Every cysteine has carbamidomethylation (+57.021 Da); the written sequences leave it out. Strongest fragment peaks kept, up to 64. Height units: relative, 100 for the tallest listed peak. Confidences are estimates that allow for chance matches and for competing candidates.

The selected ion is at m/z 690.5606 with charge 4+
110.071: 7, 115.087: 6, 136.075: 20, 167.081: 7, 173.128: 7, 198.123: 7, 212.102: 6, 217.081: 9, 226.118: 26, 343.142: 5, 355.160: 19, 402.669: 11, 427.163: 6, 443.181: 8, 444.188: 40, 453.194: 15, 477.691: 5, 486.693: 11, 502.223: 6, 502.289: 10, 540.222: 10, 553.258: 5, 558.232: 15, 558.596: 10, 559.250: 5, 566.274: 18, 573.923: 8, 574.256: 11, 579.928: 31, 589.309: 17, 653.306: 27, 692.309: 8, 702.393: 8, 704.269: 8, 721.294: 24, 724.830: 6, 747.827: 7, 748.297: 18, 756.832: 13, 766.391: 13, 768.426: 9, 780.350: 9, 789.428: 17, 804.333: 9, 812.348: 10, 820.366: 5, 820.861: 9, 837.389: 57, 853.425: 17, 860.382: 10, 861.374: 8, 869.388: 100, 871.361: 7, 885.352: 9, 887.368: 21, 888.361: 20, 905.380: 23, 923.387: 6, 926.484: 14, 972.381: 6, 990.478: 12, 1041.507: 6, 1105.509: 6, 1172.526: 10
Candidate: NPMTNYTTVPQEFMDHSISPFM(+15.99)R - 99%
Error: -2.0 ppm
Explained intensity: 74%
Backbone bonds with an ion: 16 of 22
Source protein: Sulfotransferase 1A1 (SULT1A1, P50225)
Organism: Homo sapiens
Stretches of unproven order: N1-P2, F13-M14, P20-R23
Annotation:
110.071 → immonium H
136.075 → immonium Y
198.123 → internal PQ-CO
212.102 → b2
226.118 → internal PQ
343.142 → b3
355.160 → internal PQE
427.163 → b4-NH3
444.188 → b4
540.222 → b5-H2O
553.258 → y9++
558.232 → b5
566.274 → y4
579.928 → y14+++
589.309 → y5-CH4SO
653.306 → y5
692.309 → y11++
702.393 → y6-CH4SO
704.269 → b6-NH3
721.294 → b6
724.830 → y12-CH4SO++
747.827 → y12-H2O++
748.297 → internal PQEFMD
756.832 → y12++
766.391 → y6
789.428 → y7-CH4SO
804.333 → b7-H2O
812.348 → y13-NH3++
820.861 → y13++
837.389 → y14-CH4SO++
853.425 → y7
860.382 → y14-H2O++
869.388 → y14++
905.380 → b8-H2O
923.387 → b8
926.484 → y8-CH4SO
990.478 → y8
1041.507 → y9-CH4SO
1105.509 → y9

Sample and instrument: The analysed material came from Homo sapiens. The protease here was trypsin. Fragmented using HCD.